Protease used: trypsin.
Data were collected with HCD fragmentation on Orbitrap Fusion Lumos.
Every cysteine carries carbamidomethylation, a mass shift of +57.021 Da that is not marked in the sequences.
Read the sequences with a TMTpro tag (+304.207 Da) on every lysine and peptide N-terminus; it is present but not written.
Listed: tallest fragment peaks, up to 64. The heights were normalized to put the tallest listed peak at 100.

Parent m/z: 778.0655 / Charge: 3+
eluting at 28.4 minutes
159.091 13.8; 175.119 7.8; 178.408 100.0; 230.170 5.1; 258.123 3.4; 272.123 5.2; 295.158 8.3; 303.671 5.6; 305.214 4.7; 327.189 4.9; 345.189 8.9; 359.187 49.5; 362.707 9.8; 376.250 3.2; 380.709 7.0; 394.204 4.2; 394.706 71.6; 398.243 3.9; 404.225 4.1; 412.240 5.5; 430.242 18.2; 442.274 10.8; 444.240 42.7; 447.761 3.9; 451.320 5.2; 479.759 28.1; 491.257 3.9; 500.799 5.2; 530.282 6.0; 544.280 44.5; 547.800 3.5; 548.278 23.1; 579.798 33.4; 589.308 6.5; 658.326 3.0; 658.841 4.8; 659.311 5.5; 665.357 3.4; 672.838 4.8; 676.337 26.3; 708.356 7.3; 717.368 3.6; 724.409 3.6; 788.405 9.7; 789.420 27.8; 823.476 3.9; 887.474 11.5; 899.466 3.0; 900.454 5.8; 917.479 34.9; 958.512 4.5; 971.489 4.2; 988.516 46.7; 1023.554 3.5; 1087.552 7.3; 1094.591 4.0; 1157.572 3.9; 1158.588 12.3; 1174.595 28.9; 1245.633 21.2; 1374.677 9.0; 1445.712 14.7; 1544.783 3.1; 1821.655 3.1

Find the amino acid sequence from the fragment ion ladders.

For the precursor at m/z 778.0655 in charge state 3+, the neutral mass is 2331.175 Da.

The y series is read from the C-terminus and starts from water plus a proton (19.018):
y1 175.119: +156.101 = R
y? 404.225: +229.106 = tentatively Q + T, order unknown
y? 491.257: +87.032 = S
y? 548.278: +57.021 = G
y? 676.337: +128.059 = Q
y? 789.420: +113.083 = L/I
y? 917.479: +128.059 = Q
y? 988.516: +71.037 = A
y? 1174.595: +186.079 = W
y? 1245.633: +71.038 = A
y? 1374.677: +129.044 = E
y? 1445.712: +71.035 = A
y? 1544.783: +99.071 = V
Final y -> MH+: 787.40 = an open gap

The b series goes from the N-terminus, and its starting value is a proton (1.007):
b1 442.274: +441.267 = H with the terminal +304.21
b2 589.308: +147.034 = M(+15.99)
b3 717.368: +128.060 = Q
b4 788.405: +71.037 = A
b5 887.474: +99.069 = V
b6 958.512: +71.038 = A
b7 1087.552: +129.040 = E
b8 1158.588: +71.036 = A

From these steps alone: HM[+15.9949]QAVAEAWAQLQGS<gap 229.106>R. Any L could be I.

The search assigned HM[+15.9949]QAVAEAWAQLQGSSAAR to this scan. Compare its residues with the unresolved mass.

SAA accounts for the 229.106 gap (calc. 229.106).
Calculated mass 2331.171 Da; observed 2331.175 Da.

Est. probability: 99%
Assigned peaks: imm W 159.091 | y1 175.119 | int(AW) 258.123 | int(AEA) 272.123 | b2++ 295.158 | intact tag 305.214 | b3++ 359.187 | b4++ 394.706 | y4 404.225 | b1 442.274 | b5++ 444.240 | b6++ 479.759 | y5 491.257 | b7++ 544.280 | y6 548.278 | b8++ 579.798 | b2 589.308 | y7-H2O 658.326 | y7-NH3 659.311 | b9++ 672.838 | y7 676.337 | b10++ 708.356 | b3 717.368 | b4-CH4SO 724.409 | b4 788.405 | y8 789.420 | b5-CH4SO 823.476 | b5 887.474 | y9-H2O 899.466 | y9-NH3 900.454 | y9 917.479 | b6 958.512 | y10-NH3 971.489 | y10 988.516 | b7-CH4SO 1023.554 | b7 1087.552 | b8-CH4SO 1094.591 | y11-NH3 1157.572 | b8 1158.588 | y11 1174.595 | y12 1245.633 | y13 1374.677 | y14 1445.712 | y15 1544.783